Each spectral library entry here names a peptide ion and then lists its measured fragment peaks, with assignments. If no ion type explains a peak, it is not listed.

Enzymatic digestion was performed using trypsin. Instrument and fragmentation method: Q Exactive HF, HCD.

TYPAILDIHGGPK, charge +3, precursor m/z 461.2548
> 237.123:999 (a2)
> 169.097:527 (PA internal)
> 136.076:306 (imm(Y))
> 141.102:270 (PA-CO internal)
> 836.461:239 (y8)
> 723.377:194 (y7)
> 282.181:142 (PAI internal)
> 358.209:135 (y4)
> 157.134:128 (AI-CO internal)
> 495.266:119 (y5)
> 949.550:113 (y9)
> 373.217:98 (y11^3)
> 110.072:93 (imm(H))
> 1020.580:84 (y10)
> 608.352:84 (y6)
> 185.128:65 (AI internal)
> 265.118:63 (b2)
> 129.102:62 (y1-H2O)
> 418.734:62 (y8^2)
> 304.679:58 (y6^2)
> 510.292:57 (PAILD internal)
> 301.187:53 (y3)
> 559.321:52 (y11^2)
> 248.137:51 (y5^2)
> 147.113:39 (y1)
> 244.165:38 (y2)
Estimated confidence: high, 99%

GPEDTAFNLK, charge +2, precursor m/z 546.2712
> 127.087:999 (a2)
> 155.082:695 (b2)
> 808.420:287 (y7)
> 120.081:260 (imm(F))
> 937.463:237 (y8)
> 693.394:174 (y6)
> 147.113:174 (y1)
> 374.239:152 (y3)
> 521.306:141 (y4)
> 517.761:136 (y9^2)
> 399.151:134 (b4)
> 919.450:121 (y8-H2O)
> 284.123:118 (b3)
> 260.197:114 (y2)
> 592.344:114 (y5)
> 102.055:99 (imm(E))
> 129.103:97 (y1-H2O)
> 199.107:91 (PE-CO internal)
> 227.103:85 (PE internal)
> 228.135:81 (NL internal)
> 342.130:76 (PED internal)
> 130.087:73 (y1-NH3)
> 256.128:64 (a3)
> 262.118:57 (FN internal)
> 333.155:55 (AFN internal)
> 357.213:51 (y3-NH3)
Estimated confidence: high, 99%

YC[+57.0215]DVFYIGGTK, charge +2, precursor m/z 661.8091
> 136.076:999 (imm(Y))
> 785.418:262 (y7)
> 362.206:253 (y4)
> 999.516:239 (y9)
> 120.081:153 (imm(F))
> 324.101:145 (b2)
> 439.129:144 (b3)
> 638.349:142 (y6)
> 475.288:132 (y5)
> 276.064:127 (C[+57.0215]D internal)
> 129.103:85 (y1-H2O)
> 884.492:84 (y8)
> 1159.546:81 (y10)
> 147.113:72 (y1)
> 296.106:68 (a2)
> 375.133:67 (C[+57.0215]DV internal)
> 305.182:60 (y3)
> 525.232:47 (DVFY internal)
> 311.138:46 (FY internal)
> 283.145:41 (FY-CO internal)
> 133.043:31 (imm(C(cam)))
> 215.102:29 (DV internal)
Estimated confidence: high, 99%